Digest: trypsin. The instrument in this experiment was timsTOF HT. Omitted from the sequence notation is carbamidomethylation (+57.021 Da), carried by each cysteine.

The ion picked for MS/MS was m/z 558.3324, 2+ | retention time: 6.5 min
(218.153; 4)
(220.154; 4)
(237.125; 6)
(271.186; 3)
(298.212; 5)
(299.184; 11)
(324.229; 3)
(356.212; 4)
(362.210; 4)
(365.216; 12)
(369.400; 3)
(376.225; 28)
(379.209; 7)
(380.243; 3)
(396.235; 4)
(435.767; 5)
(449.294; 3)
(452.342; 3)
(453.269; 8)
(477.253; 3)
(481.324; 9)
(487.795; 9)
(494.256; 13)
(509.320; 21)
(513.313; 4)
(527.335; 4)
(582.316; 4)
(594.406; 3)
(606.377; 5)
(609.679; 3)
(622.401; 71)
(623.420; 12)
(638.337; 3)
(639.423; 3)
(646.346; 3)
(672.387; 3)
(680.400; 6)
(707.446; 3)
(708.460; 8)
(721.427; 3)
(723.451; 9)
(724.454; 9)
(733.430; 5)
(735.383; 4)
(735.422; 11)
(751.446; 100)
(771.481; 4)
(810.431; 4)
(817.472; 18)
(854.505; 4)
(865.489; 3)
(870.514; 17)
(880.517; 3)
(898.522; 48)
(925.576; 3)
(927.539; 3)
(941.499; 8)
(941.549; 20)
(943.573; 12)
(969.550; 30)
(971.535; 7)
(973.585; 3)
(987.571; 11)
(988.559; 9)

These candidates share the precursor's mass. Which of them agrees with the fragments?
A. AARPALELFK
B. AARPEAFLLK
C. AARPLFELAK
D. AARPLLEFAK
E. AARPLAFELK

D; AARPLLEFAK.

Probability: 0.99
Assigned peaks:
* 218.153 = y2+ +AK
* 365.216 = y3+ +F
* 494.256 = y4+ +E
* 817.472 = y7+ +PLL
* 973.585 = y8+ +R
* 299.184 = b3+ +AAR
* 396.235 = b4+ +P
* 509.320 = b5+ +L
* 622.401 = b6+ +L
* 751.446 = b7+ +E
* 376.225 = b7++
* 898.522 = b8+ +F
* 969.550 = b9+ +A
* 379.209 = b4-NH3+
* 733.430 = b7-H2O+
* 880.517 = b8-H2O+
* 271.186 = a3+
* 481.324 = a5+
* 594.406 = a6+
* 723.451 = a7+
* 870.514 = a8+
* 324.229 = int. PLL
* 453.269 = int. PLLE